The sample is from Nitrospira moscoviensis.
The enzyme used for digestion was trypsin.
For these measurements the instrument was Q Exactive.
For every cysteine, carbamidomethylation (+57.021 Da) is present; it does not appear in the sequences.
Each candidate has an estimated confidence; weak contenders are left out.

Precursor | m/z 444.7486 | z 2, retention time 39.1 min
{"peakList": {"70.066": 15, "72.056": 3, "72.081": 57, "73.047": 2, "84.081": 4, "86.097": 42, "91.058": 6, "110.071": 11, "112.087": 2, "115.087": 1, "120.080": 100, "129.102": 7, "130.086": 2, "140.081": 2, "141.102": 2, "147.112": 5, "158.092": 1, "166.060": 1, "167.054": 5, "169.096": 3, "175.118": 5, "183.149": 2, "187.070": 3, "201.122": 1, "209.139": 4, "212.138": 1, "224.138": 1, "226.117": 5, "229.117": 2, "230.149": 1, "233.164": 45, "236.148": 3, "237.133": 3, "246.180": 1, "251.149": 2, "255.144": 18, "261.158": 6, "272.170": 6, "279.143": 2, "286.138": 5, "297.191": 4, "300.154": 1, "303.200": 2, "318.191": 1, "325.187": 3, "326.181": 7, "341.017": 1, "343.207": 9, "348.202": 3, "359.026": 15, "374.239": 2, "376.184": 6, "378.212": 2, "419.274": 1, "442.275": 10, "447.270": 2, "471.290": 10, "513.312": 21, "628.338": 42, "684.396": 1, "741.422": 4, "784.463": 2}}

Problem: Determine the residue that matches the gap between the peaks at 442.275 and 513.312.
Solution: The distance between the peaks is 71.037, which fits the residue mass of alanine (A), 71.037.

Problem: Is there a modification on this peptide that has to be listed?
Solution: No.

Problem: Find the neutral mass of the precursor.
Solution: The neutral mass is 887.483 Da, from (m/z − 1.00728) × 2.

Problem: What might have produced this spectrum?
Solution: FLDAVAPR, probability 99%

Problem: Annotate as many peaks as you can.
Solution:
120.08: imm. F
72.08: imm. V
233.16: a(2)+
628.34: y(6)+
86.10: imm. L/I
513.31: y(5)+
255.14: y(2)-NH3+
70.07: imm. P
442.28: y(4)+
343.21: y(3)+
326.18: y(3)-NH3+
261.16: b(2)+
272.17: y(2)+
376.18: b(3)+
286.14: DAV internal
175.12: y(1)+
741.42: y(7)+
169.10: AP internal
187.07: DA internal
229.12: LD internal
112.09: imm. R-NH3
141.10: AP-CO internal
300.15: LDA internal
201.12: LD-CO internal
158.09: y(1)-NH3+
Likely co-fragmented peptide: VPIHVVGGVPAGVK/3 at m/z 443.60, with y(1)+ 147.11, y(2)+ 246.18, y(3)+ 303.20, y(4)+ 374.24, b(4)+ 447.27, y(5)+ 471.29, y(8)+ 684.40